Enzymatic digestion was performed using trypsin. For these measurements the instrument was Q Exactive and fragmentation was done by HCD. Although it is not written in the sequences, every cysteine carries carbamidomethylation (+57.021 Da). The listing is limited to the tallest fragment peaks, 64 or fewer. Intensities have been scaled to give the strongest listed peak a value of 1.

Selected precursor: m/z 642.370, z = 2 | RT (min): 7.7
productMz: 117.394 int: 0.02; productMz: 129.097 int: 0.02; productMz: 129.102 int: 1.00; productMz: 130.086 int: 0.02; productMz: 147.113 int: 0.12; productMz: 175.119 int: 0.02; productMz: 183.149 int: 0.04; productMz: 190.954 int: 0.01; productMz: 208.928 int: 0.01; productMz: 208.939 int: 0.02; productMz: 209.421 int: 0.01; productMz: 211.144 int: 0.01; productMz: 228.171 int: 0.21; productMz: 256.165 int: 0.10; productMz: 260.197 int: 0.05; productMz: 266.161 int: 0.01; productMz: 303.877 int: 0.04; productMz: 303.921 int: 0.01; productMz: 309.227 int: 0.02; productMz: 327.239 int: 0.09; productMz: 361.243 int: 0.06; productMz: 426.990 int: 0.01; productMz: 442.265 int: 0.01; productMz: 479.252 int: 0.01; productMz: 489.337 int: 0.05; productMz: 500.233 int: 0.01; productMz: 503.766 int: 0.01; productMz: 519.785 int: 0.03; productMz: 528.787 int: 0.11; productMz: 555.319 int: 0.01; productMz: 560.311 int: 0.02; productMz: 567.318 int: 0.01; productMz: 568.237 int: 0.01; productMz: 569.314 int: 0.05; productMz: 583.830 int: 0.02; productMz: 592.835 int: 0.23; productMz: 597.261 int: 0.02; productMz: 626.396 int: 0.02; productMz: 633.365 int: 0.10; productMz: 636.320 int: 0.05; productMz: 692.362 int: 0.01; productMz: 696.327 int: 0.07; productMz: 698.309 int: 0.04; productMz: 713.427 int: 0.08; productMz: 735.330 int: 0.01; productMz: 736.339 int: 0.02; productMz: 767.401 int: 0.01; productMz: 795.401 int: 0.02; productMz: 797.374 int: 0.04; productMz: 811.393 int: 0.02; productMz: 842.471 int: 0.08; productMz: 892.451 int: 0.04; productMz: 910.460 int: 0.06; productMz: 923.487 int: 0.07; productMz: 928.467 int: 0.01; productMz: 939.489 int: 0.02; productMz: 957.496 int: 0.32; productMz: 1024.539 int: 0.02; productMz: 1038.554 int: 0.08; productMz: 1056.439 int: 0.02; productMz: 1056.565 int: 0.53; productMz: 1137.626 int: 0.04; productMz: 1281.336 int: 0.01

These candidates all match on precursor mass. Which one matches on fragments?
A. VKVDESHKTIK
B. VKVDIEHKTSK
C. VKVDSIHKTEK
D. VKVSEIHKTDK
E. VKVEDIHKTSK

A

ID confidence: confident, 99%
Peak assignments:
y1-H2O	129.102
y1-NH3	130.086
y1	147.113
b2-NH3	211.144
b2	228.171
y2	260.197
internal-HK	266.161
b3-H2O	309.227
b3	327.239
y3	361.243
b4	442.265
y8 2+	479.252
y4	489.337
b9-H2O 2+	503.766
y9-H2O 2+	519.785
y9 2+	528.787
b10-H2O 2+	560.311
b10 2+	569.314
y10-H2O 2+	583.830
y10 2+	592.835
y5	626.396
p-H2O 2+	633.365
y6	713.427
a7	767.401
b7	795.401
y7	842.471
b8	923.487
y8-H2O	939.489
y8	957.496
b9	1024.539
y9-H2O	1038.554
y9	1056.565
b10	1137.626